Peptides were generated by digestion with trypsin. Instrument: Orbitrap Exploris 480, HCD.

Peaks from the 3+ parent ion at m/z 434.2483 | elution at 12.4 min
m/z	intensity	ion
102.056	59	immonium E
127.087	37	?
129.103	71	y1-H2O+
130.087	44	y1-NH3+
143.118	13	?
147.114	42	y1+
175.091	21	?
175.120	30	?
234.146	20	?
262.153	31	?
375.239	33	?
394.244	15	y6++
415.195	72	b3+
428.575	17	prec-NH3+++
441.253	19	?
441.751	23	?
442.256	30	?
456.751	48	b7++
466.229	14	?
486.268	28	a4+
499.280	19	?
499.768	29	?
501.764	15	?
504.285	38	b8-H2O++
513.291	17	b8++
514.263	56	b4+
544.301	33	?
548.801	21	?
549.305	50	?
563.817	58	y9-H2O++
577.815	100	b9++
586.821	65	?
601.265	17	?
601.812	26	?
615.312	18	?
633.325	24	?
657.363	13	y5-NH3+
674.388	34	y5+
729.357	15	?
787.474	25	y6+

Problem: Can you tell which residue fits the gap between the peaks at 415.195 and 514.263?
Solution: Here the gap is 99.068, a match for valine (V) with its residue mass of 99.068.

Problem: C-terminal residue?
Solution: Lysine [K].

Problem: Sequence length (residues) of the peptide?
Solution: Residues: 10.

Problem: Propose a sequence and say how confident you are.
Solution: REEVLERIEK (confident, 99%)
Apparently also in the isolation window: GREEEKTTVAEELSR, charge 4, m/z 434.22; its peaks: y1+ 175.120, y2+ 262.153, y3+ 375.239, b5+ 601.265, y5+ 633.325, b6+ 729.357